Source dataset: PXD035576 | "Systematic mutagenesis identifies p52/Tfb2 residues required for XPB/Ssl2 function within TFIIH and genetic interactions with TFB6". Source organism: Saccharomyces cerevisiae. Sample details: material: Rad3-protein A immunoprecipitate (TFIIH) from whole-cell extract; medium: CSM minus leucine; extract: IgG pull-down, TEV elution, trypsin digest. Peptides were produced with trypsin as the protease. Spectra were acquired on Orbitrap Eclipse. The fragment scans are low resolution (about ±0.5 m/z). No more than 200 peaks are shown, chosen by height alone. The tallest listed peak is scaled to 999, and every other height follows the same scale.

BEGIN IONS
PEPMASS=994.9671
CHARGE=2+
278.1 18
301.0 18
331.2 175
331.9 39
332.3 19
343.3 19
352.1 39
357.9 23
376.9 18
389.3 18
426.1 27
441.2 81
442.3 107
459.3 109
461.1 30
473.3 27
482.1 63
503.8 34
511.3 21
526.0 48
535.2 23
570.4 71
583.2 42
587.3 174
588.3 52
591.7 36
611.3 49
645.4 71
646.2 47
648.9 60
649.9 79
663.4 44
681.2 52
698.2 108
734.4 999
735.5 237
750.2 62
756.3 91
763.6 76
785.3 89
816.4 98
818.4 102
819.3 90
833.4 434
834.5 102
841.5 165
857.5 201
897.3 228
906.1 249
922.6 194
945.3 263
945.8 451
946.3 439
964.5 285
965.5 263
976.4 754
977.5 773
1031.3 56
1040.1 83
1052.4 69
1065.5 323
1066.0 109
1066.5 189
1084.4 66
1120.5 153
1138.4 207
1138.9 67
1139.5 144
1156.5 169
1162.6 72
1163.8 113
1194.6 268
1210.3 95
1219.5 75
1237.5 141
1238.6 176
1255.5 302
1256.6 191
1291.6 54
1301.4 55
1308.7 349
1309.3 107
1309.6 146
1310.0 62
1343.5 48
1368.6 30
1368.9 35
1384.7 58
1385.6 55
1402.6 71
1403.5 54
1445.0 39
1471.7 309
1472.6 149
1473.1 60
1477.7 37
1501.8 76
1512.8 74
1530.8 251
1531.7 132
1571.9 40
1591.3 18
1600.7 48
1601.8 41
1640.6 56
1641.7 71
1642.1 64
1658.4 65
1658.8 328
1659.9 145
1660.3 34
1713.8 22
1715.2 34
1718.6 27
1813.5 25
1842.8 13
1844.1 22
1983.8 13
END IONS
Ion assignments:
331.2 → y3
389.3 → b4
442.3 → y4-NH3
459.3 → y4
570.4 → y5-NH3
587.3 → y5
588.3 → y5 iso1
663.4 → b6-H2O
734.4 → y6
735.5 → y6 iso1
816.4 → y7-NH3
833.4 → y7
834.5 → y7 iso1
857.5 → y14^2+
964.5 → y8
1065.5 → y9
1138.4 → b10-H2O
1156.5 → b10
1194.6 → y10
1238.6 → b11-NH3
1255.5 → b11
1256.6 → b11 iso1
1291.6 → y11-NH3
1308.7 → y11
1384.7 → b12-H2O
1402.6 → b12
1403.5 → b12 iso1
1471.7 → y12
1472.6 → y12 iso1
1512.8 → b13-H2O
1530.8 → b13
1531.7 → b13 iso1
1641.7 → b14-NH3
1658.8 → b14
1659.9 → b14 iso1
1713.8 → y14
1842.8 → b16
Matches: {"TSSLEYNETMVFQQPSK": "99%"}
Modified residues: none
Monoisotopic mass: 1987.9197 Da
Mass error: -0.0 ppm
Explained intensity: 46%
Backbone bonds with an ion: 13 of 16
Protein match: 5'-3' exoribonuclease 1 (XRN1, P22147)
Taxon: Saccharomyces cerevisiae
Observed mass: 1987.920 Da